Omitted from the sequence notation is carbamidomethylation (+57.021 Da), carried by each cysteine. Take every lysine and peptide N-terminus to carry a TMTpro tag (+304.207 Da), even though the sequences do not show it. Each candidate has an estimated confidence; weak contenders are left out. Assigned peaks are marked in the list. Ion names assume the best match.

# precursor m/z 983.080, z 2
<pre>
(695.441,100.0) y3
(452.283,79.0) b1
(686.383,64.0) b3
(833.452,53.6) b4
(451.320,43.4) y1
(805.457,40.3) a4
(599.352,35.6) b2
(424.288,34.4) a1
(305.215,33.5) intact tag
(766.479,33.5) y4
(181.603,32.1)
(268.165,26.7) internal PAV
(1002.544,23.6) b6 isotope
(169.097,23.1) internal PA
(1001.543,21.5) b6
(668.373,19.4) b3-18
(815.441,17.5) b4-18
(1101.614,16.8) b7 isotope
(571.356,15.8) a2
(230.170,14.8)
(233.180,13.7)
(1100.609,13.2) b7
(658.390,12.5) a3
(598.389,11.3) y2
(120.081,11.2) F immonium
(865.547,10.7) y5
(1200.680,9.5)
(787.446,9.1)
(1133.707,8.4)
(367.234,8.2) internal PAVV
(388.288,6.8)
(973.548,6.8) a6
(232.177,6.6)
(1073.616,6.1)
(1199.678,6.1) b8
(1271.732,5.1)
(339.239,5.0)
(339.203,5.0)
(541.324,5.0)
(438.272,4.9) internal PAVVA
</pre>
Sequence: FFSFPAVVAPFK [near certain, 99%]
Modified residues: only the fixed ones; Elemental formula: C87[13C]14H147N15[15N]4O20; Bond coverage: 10 of 11; Protein's organism: Mus musculus

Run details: The analysed material came from Mus musculus. Experimental condition: multiplex: pooled TMTpro-16plex channels of mixed experimental conditions. The sample was digested using trypsin. The fragmentation method was HCD, and the measurements were made on Orbitrap Eclipse.